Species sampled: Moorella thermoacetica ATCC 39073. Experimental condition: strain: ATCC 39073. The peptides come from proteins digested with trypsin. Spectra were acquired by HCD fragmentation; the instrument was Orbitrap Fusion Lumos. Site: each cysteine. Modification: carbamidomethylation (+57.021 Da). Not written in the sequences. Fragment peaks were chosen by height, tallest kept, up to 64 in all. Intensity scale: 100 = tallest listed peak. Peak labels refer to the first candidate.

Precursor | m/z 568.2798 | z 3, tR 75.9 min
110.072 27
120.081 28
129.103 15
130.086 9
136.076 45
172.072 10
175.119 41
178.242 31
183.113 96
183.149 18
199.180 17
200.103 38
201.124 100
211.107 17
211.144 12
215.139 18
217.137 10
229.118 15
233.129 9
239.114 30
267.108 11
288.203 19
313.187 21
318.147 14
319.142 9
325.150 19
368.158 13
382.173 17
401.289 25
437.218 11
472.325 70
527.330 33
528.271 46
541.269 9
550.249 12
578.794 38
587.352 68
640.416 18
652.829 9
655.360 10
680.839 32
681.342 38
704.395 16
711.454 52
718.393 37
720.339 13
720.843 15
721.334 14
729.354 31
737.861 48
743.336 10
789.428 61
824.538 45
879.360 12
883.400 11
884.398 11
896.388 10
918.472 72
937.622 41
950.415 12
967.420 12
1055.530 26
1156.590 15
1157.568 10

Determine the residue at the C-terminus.
Arginine, written R.

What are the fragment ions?
175.119,y1
288.203,y2
401.289,y3
472.325,y4
587.352,y5
718.393,y6
789.428,y7
918.472,y8
1055.530,y9
528.271,y9²⁺
1156.590,y10
578.794,y10²⁺
680.839,y12²⁺
737.861,y13²⁺
229.118,b2
729.354,y13-NH3²⁺
211.107,b2-H2O
325.150,b3-H2O
382.173,b4-H2O
896.388,b8-H2O
967.420,b9-H2O
201.124,a2
172.072,NG internal
239.114,TH internal
267.108,HE internal
319.142,NGF internal
368.158,THE internal
110.072,H immonium
120.081,F immonium
681.342,y12²⁺ 13C

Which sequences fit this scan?
EVNGFTHEAMDALIR
How sure: confident
Could also be: n/a
Likely also present: AQLLALPGVVR (2+), giving b2 200.103, b3 313.187, y5 527.330, y6 640.416, y7 711.454, y8 824.538, y9 937.622